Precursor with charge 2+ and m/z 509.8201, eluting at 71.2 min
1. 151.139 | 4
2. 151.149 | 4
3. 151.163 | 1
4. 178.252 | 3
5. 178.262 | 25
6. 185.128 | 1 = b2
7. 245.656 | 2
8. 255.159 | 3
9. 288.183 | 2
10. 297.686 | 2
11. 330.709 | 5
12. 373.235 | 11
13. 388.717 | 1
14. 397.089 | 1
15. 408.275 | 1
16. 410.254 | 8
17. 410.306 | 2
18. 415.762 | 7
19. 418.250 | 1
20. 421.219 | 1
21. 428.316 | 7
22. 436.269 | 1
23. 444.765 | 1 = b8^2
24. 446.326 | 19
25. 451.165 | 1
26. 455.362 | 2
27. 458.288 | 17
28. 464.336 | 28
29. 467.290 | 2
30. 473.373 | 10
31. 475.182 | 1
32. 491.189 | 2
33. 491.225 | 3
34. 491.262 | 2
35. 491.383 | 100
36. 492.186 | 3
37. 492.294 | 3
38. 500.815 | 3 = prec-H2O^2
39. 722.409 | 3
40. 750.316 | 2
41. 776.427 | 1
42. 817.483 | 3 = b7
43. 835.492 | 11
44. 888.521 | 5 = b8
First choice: ALLDKLYAL-[-0.9840], 75%
Measured neutral mass: 1017.626 Da

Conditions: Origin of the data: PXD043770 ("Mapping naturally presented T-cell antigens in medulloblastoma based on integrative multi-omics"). organism=Homo sapiens. Immunopeptidomics atlas of medulloblastoma: HLA class I and class II peptides were immunoprecipitated from tumors of patients and sequenced by LC-MS/MS to find tumor-associated antigens, compared against a benign immunopeptidome database and integrated with transcriptomic and epigenetic data. Each tumor gives HLA class I and, for some, class II eluates, often with repeated injections. Sample conditions: material: brain tumor tissue; clinical group: medulloblastoma; extract: HLA class I immunoprecipitation (W6/32). The peptides went into the measurement without being digested by a protease. How were the spectra acquired? On Orbitrap Fusion Lumos, using CID.